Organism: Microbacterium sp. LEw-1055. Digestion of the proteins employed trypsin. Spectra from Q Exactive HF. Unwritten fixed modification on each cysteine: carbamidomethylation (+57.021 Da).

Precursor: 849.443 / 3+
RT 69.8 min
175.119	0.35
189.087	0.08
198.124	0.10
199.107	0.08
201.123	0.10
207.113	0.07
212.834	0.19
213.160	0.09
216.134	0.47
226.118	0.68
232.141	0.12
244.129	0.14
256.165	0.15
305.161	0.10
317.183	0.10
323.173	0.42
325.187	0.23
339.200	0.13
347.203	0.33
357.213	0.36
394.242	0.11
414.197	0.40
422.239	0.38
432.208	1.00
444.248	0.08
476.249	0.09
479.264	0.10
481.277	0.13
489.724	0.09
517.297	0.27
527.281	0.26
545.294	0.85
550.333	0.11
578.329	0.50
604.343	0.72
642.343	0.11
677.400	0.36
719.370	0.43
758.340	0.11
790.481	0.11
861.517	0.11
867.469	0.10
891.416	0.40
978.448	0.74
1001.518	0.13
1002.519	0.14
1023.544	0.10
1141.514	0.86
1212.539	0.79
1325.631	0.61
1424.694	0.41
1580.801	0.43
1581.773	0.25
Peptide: TSKDLPPQVGVVLAYSGDDKETAR
Est. probability: 99%
Also possible: none
Modifications: none
Chemical formula: C110H180N30O39
Calculated mass: 2545.3024 Da
Intensity explained: 87%
Cleavages seen: 19 of 23
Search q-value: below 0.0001
Neutral mass: 2545.307 Da
Explained peaks:
432.208: b4
1141.514: y10
545.294: b5
1212.539: y11
978.448: y9
604.343: y5
226.118: int PQ
1325.631: y12
578.329: int PPQVGV
216.134: int SK
1580.801: y15
719.370: y6
323.173: int PPQ
1424.694: y13
891.416: y8
414.197: b4-H2O
422.239: int PPQV
357.213: int KDL
175.119: y1
347.203: y3
517.297: a5
527.281: b5-H2O
325.187: int PQV
256.165: int VGV
244.129: int KD
1001.518: y19 2+
481.277: int PQVGV
642.343: b6
317.183: b3
479.264: int PPQVG
198.124: int PQ-CO
1023.544: b10
867.469: b8
489.724: y9 2+
476.249: y4
213.160: int VL
444.248: int SKDL
189.087: b2